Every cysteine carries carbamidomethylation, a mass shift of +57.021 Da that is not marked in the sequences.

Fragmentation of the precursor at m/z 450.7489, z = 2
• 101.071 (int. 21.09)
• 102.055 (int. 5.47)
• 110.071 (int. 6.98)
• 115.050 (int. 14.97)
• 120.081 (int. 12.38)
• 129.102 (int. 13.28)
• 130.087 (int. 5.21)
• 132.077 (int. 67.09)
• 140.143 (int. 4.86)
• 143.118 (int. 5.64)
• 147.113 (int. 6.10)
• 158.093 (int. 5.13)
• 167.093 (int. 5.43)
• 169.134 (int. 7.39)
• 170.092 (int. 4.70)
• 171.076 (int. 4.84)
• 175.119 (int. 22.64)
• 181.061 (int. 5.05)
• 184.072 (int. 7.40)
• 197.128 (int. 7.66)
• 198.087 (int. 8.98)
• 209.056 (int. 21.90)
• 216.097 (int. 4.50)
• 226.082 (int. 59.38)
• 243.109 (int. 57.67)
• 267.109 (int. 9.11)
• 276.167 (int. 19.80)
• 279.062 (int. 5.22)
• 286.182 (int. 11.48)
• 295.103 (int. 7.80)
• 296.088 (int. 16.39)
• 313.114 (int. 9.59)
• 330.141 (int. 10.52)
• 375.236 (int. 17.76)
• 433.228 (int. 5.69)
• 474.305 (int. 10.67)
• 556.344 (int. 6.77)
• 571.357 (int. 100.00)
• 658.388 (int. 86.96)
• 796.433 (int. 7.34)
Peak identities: {"y1": 175.119, "y2": 276.167, "y3": 375.236, "y4": 474.305, "y5": 571.357, "y5++": 286.182, "y6": 658.388, "b2": 243.109, "b3": 330.141, "y1-NH3": 158.093, "b2-NH3": 226.082, "b3-NH3": 313.114, "int PV-CO": 169.134, "int PV": 197.128, "int QS-H2O": 198.087, "int QS": 216.097, "immonium Q": 101.071}
Assignment: NQSPVVTR
P(correct): 0.99
Mods: none | Calculated monoisotopic mass: 899.4825 Da | Mass error: +0.9 ppm | Share of listed intensity explained: 65% | Bonds covered: 6 of 7 | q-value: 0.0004 | From protein: Secreted Ly-6/uPAR-related protein 1 (SLURP1, P55000) | Species: Homo sapiens | Measured neutral mass: 899.483 Da | Stretches of unproven order: N1-Q2

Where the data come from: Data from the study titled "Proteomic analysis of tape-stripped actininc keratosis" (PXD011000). The biological material was derived from Homo sapiens. Experimental condition: material: skin stratum corneum (tape strip); clinical group: actinic keratosis lesion. The peptides come from proteins digested with trypsin. MS2 spectra: HCD, acquired on Q Exactive.